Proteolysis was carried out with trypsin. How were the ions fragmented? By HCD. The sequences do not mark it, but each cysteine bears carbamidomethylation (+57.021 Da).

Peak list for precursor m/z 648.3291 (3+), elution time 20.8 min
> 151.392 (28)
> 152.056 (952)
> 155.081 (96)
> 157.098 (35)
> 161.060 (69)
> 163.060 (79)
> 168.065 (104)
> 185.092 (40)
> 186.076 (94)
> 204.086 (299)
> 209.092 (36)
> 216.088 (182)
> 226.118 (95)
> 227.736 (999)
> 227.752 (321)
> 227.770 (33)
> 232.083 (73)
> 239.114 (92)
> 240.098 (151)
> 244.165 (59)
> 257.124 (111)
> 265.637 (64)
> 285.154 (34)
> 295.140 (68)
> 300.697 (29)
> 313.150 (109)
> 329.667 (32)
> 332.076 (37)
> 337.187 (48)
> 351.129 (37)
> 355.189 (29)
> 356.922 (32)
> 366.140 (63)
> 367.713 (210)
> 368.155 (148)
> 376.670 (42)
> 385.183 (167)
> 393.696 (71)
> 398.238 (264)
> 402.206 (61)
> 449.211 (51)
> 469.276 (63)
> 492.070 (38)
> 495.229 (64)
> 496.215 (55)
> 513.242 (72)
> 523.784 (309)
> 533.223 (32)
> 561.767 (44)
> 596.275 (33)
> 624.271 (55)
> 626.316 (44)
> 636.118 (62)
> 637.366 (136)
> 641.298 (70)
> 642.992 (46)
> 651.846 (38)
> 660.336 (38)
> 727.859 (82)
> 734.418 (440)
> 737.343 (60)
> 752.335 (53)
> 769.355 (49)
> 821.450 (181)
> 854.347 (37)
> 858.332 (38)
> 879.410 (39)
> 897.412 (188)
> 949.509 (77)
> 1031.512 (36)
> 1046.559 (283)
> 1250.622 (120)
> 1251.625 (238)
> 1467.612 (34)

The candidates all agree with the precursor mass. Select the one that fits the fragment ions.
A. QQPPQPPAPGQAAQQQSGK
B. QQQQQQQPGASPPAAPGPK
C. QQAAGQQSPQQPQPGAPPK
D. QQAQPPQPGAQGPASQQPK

Selected: B, QQQQQQQPGASPPAAPGPK. b and y ion matches: 1 for A, 17 for B, 3 for C and 2 for D.

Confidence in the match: confident
Fragment annotation: 226.118: internal PGA | 239.114: b2-18 | 240.098: b2-17 | 244.165: y2 | 257.124: b2 | 313.150: internal PGAS | 337.187: internal PPAA | 367.713: y8^2 | 368.155: b3-17 | 385.183: b3 | 398.238: y4 | 469.276: y5 | 495.229: b4-18 | 496.215: b4-17 | 513.242: b4 | 523.784: y12^2 | 624.271: b5-17 | 637.366: y7 | 641.298: b5 | 651.846: y14^2 | 734.418: y8 | 752.335: b6-17 | 769.355: b6 | 821.450: y9 | 879.410: b7-18 | 897.412: b7 | 949.509: y11 | 1046.559: y12